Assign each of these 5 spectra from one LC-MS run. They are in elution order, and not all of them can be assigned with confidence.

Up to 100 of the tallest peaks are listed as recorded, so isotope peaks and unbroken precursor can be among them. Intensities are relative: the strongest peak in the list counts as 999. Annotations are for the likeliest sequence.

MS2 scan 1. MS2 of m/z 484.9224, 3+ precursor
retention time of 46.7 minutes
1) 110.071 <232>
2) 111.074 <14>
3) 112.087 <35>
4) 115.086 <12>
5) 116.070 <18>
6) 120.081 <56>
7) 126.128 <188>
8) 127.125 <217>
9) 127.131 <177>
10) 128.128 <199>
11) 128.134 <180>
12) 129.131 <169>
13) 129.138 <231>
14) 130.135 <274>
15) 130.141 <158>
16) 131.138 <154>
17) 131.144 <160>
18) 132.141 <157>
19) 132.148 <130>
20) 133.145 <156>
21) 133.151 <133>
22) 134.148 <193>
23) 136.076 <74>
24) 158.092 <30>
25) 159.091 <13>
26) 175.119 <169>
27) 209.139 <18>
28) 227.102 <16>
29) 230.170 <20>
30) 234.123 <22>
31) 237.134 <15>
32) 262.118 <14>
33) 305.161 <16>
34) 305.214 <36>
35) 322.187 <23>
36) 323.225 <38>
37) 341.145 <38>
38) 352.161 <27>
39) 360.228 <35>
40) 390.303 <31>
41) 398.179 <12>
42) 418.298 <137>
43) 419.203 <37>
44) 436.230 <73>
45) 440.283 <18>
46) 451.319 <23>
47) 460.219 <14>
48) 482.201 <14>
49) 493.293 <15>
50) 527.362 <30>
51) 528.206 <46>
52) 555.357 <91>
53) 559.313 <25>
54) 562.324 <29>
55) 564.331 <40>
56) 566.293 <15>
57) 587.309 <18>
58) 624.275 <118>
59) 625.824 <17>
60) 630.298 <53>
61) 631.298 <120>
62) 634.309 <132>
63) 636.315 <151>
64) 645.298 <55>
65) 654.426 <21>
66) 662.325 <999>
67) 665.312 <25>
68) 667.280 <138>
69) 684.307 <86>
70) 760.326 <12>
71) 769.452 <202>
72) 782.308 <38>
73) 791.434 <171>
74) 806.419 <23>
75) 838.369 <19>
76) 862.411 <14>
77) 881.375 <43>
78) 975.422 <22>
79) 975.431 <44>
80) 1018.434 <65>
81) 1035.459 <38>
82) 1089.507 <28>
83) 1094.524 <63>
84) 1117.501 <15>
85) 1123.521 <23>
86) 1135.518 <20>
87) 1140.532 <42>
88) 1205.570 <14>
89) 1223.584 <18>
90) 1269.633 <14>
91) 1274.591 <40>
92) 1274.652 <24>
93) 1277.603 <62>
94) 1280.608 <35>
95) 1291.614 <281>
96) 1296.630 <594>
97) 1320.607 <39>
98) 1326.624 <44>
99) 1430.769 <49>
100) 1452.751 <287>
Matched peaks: immonium H = 110.071, immonium H isotope = 111.074, immonium R-17 = 112.087, immonium F = 120.081, reporter ion = 126.128, reporter ion = 127.125, reporter ion = 127.131, reporter ion = 128.128, reporter ion = 128.134, reporter ion = 129.131, reporter ion = 129.138, reporter ion = 130.135, reporter ion = 130.141, reporter ion = 131.138, reporter ion = 131.144, reporter ion = 132.141, reporter ion = 132.148, reporter ion = 133.145, reporter ion = 133.151, reporter ion = 134.148, y1-17 = 158.092, y1 = 175.119, y2-17 = 305.161, cleaved tag = 305.214, y2 = 322.187, int. PEN = 341.145, a1 = 390.303, b1 = 418.298, y3-17 = 419.203, y3 = 436.230, a2 = 527.362, b2 = 555.357, b7^2 = 566.293, y5-17 = 645.298, b3 = 654.426, y5 = 662.325, y6-17 = 782.308, b4 = 791.434, y7-17 = 881.375, y8-17 = 1018.434, y8 = 1035.459, prec = 1452.751
Top hit: [TMTpro]-LHVDPENFR + a sodium ion in place of a proton (+21.982 Da) (site open) [0.90]

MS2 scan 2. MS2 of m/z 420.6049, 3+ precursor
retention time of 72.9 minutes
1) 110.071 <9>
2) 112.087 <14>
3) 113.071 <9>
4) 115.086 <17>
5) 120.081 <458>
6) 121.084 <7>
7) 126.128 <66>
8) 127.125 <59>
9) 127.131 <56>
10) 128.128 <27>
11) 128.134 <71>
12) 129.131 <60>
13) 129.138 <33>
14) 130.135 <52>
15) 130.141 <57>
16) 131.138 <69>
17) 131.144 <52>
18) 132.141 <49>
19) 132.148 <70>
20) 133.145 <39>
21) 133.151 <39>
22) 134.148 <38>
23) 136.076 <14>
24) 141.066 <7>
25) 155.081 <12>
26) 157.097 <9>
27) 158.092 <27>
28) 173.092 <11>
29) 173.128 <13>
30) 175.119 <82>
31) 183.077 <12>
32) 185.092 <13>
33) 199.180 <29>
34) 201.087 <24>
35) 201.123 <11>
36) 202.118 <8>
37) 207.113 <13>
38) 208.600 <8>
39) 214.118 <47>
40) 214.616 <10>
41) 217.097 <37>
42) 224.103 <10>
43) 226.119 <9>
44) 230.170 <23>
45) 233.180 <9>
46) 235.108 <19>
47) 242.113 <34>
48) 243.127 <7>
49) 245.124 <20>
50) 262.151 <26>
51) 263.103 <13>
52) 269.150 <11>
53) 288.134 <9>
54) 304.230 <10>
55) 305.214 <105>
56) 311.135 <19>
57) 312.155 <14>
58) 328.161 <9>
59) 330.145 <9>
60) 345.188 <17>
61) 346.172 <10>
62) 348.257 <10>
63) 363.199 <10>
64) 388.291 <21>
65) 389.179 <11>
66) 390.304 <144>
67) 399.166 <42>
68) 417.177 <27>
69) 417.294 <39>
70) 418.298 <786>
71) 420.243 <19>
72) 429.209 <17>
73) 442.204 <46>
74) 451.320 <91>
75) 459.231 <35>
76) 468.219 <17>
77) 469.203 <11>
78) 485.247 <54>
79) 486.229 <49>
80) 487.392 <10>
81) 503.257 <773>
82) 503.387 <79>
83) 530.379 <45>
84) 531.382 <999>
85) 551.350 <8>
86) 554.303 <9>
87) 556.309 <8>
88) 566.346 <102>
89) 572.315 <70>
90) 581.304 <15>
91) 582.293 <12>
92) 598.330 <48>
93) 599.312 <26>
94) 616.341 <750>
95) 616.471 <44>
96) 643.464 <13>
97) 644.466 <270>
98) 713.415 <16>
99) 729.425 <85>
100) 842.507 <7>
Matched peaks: immonium R-17 = 112.087, reporter ion = 126.128, reporter ion = 127.125, reporter ion = 127.131, reporter ion = 128.128, reporter ion = 128.134, reporter ion = 129.131, reporter ion = 129.138, reporter ion = 130.135, reporter ion = 130.141, reporter ion = 131.138, reporter ion = 131.144, reporter ion = 132.141, reporter ion = 132.148, reporter ion = 133.145, reporter ion = 133.151, reporter ion = 134.148, int. TT[Dehydrated]-28 = 157.097, y1-17 = 158.092, y1 = 175.119, int. TT[Dehydrated] = 185.092, y4-18^2 = 214.616, int. GTT[Dehydrated]-18 = 224.103, int. GTT[Dehydrated] = 242.113, y5-18^2 = 243.127, y2-17 = 245.124, y2 = 262.151, cleaved tag = 305.214, y3-17 = 328.161, y3 = 345.188, a1 = 390.304, b1 = 418.298, y4-17 = 429.209, y5-18 = 485.247, y5-17 = 486.229, y5 = 503.257, a2 = 503.387, b2 = 531.382, y6-18 = 598.330, y6-17 = 599.312, y6 = 616.341, a3 = 616.471, b3 = 644.466, y7 = 729.425, y8 = 842.507
Top hit: [TMTpro]-LLIIGTT[Dehydrated]SR [0.70]; [TMTpro]-LLIIGT[Dehydrated]TSR [0.20]
The peaks do not settle the modification site.

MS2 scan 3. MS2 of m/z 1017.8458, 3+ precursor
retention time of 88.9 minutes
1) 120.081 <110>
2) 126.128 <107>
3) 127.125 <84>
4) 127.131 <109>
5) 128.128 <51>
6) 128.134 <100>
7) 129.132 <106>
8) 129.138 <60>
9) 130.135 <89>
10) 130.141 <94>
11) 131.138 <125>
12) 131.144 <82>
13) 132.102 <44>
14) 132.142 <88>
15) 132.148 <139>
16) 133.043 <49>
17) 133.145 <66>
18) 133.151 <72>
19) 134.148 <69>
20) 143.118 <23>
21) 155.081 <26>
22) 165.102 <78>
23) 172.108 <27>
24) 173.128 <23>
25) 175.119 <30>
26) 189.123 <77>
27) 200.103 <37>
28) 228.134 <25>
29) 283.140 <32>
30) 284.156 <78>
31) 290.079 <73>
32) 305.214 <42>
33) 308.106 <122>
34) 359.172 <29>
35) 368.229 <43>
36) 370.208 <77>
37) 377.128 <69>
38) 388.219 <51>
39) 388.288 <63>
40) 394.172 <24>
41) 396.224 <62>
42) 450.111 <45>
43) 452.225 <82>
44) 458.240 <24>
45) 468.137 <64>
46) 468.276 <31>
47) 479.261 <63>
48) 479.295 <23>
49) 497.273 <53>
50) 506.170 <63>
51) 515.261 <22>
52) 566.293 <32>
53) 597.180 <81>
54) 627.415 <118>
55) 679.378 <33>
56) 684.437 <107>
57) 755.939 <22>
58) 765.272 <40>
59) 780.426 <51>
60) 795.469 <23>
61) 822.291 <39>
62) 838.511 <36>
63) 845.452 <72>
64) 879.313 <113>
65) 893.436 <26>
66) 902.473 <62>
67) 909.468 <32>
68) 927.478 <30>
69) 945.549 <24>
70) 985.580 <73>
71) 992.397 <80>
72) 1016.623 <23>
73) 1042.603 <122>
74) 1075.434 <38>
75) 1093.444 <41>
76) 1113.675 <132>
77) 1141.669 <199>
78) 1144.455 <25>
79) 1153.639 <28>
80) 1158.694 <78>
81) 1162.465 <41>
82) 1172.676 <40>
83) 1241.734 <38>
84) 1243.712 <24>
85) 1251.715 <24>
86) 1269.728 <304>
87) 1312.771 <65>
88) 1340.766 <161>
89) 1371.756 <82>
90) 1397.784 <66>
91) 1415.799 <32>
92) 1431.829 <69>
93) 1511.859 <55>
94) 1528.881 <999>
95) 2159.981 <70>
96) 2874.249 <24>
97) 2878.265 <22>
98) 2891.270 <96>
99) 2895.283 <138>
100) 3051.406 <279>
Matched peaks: immonium F = 120.081, reporter ion = 126.128, reporter ion = 127.125, reporter ion = 127.131, reporter ion = 128.128, reporter ion = 128.134, reporter ion = 129.132, reporter ion = 129.138, reporter ion = 130.135, reporter ion = 130.141, reporter ion = 131.138, reporter ion = 131.144, reporter ion = 132.142, reporter ion = 132.148, immonium C(cam) = 133.043, reporter ion = 133.145, reporter ion = 133.151, reporter ion = 134.148, y2 = 189.123, int. GGL = 228.134, int. PAGG = 283.140, cleaved tag = 305.214, b2 = 308.106, int. GPGF = 359.172, y4-18 = 370.208, y4 = 388.219, int. PAGGL = 396.224, int. C[Carbamidomethyl]C[Carbamidomethyl]E = 450.111, int. PGFGV = 458.240, b3 = 468.137, int. PAGGLT = 497.273, b4 = 597.180, int. PPK[TMTpro] = 627.415, int. PPK[TMTpro]G = 684.437, b6 = 765.272, b7 = 822.291, int. PPK[TMTpro]GPG = 838.511, y9 = 845.452, b8 = 879.313, y10 = 902.473, b9 = 992.397, b10-18 = 1075.434, b10 = 1093.444, b11-18 = 1162.465, y12 = 1431.829, y13-17 = 1511.859, y13 = 1528.881
Top hit: FC[Carbamidomethyl]C[Carbamidomethyl]EPAGGLTSLTEPPK[TMTpro]GPGFGVQAGL [0.99]
Error: -0.3 ppm
Order not fixed by the main ion series: F1-C2, P5-A6, S11-E14, P16-K17, P19-V23, Q24-A25, G26-L27

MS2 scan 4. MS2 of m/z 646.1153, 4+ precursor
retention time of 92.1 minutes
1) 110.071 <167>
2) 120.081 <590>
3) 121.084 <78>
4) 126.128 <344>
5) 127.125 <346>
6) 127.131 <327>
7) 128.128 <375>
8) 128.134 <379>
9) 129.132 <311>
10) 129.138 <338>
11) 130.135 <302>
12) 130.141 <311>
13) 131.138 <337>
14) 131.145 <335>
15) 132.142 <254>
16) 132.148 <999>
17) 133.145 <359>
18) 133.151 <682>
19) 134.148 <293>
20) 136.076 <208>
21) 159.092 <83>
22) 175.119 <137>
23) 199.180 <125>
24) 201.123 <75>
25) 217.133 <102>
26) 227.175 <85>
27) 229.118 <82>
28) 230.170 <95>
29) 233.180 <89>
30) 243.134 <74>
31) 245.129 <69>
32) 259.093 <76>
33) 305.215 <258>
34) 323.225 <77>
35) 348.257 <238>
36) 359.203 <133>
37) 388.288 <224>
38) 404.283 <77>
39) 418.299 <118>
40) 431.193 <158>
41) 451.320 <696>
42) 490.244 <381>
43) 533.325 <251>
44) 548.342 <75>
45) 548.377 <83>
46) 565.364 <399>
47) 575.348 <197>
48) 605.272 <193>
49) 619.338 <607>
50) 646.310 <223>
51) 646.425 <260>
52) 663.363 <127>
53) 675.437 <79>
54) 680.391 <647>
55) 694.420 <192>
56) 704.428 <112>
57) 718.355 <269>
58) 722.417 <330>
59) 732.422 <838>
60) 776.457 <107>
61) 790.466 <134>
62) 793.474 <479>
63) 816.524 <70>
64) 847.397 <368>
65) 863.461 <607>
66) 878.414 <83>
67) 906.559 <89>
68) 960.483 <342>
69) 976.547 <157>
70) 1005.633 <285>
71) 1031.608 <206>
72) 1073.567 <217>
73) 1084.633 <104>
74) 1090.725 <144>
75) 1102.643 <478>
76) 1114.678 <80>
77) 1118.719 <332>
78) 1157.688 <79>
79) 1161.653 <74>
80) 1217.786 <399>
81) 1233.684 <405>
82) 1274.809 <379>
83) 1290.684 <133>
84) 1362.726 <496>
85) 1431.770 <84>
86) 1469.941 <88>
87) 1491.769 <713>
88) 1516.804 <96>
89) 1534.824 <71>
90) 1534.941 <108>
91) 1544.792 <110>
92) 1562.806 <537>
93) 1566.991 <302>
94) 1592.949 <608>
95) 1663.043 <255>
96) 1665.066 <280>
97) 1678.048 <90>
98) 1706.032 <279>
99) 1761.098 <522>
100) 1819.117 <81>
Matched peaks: reporter ion = 126.128, reporter ion = 127.125, reporter ion = 127.131, reporter ion = 128.128, reporter ion = 128.134, reporter ion = 129.132, reporter ion = 129.138, reporter ion = 130.135, reporter ion = 130.141, reporter ion = 131.138, reporter ion = 131.145, reporter ion = 132.142, reporter ion = 132.148, reporter ion = 133.145, reporter ion = 133.151, reporter ion = 134.148, cleaved tag = 305.215, y1 = 451.320, y2-17 = 548.342, y2 = 565.364, y3-17 = 663.363, b3 = 675.437, y3 = 680.391, b4 = 790.466, y4 = 793.474, y5 = 906.559, b7 = 1031.608, b8-18 = 1084.633, b8 = 1102.643, b9 = 1233.684, b10 = 1362.726, b11 = 1491.769, b12-18 = 1544.792, b12 = 1562.806
Top hit: K[TMTpro]IEDLGAAMEEALILDNK[TMTpro] [0.85]; [TMTpro]-KIEDLGAAMEEALILDNK[TMTpro] [0.15]
The peaks do not settle the modification site.
Error: -0.3 ppm
Order not fixed by the main ion series: K1-E3, L5-A7

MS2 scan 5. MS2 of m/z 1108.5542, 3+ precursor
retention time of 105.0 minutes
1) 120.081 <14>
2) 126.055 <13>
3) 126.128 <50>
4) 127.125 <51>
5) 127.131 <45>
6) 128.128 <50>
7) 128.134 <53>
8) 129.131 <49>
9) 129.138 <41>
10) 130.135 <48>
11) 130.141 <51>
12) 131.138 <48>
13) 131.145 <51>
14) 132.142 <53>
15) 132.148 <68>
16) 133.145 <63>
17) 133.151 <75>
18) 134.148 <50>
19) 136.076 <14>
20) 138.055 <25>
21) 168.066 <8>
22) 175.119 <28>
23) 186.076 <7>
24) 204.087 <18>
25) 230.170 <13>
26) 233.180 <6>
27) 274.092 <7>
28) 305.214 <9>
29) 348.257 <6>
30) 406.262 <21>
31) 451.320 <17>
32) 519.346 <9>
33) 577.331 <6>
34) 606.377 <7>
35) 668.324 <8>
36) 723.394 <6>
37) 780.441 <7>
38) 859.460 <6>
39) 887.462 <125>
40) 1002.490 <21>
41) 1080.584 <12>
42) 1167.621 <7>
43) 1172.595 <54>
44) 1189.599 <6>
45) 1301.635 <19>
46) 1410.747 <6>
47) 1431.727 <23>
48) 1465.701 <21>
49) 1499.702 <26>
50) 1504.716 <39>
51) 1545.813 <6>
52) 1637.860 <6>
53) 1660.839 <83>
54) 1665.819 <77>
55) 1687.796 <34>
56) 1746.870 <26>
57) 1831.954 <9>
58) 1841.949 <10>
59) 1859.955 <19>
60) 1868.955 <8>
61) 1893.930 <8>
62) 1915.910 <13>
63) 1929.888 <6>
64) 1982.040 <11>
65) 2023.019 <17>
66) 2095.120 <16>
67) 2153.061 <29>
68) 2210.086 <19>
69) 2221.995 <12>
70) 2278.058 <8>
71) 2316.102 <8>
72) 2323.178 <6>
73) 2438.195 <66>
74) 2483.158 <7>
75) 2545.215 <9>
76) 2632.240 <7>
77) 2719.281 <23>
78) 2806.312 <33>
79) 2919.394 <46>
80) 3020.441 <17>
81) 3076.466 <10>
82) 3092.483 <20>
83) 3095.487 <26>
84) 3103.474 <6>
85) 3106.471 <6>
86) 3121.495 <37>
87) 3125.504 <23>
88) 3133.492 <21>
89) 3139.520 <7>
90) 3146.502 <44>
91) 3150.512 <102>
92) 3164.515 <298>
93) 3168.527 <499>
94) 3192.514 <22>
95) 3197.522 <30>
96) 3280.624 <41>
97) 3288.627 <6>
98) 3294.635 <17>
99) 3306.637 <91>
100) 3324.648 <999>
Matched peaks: immonium F = 120.081, reporter ion = 126.128, reporter ion = 127.125, reporter ion = 127.131, reporter ion = 128.128, reporter ion = 128.134, reporter ion = 129.131, reporter ion = 129.138, reporter ion = 130.135, reporter ion = 130.141, reporter ion = 131.138, reporter ion = 131.145, reporter ion = 132.142, reporter ion = 132.148, reporter ion = 133.145, reporter ion = 133.151, reporter ion = 134.148, immonium Y = 136.076, y1 = 175.119, cleaved tag = 305.214, b1 = 406.262, b2 = 519.346, y5 = 577.331, b3 = 606.377, b5 = 780.441, y7 = 887.462, y8 = 1002.490, b8 = 1080.584, b9 = 1167.621, y10 = 1172.595, y11 = 1301.635, b11 = 1431.727, b14 = 1746.870, a15 = 1831.954, b15-18 = 1841.949, b15 = 1859.955, b16 = 2023.019
Top hit: [TMTpro]-TLSSSTQASIEIDSLYEGIDFYTSITR with a sodium ion in place of a proton (+21.982 Da) (unlocalised) [0.40]

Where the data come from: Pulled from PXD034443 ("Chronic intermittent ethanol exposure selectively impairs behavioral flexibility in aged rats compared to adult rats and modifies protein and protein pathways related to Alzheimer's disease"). Sample source (organism): Rattus norvegicus. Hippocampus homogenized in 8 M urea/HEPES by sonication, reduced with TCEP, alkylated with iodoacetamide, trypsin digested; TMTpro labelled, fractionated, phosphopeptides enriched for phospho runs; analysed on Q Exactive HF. The sample: material: hippocampus; time: young adult (8 weeks old at start); tmt mix: ethanol gavage and water gavage rats; fraction: 24. The protein sample was treated with trypsin for digestion. Mass spectrometer used: Q Exactive HF.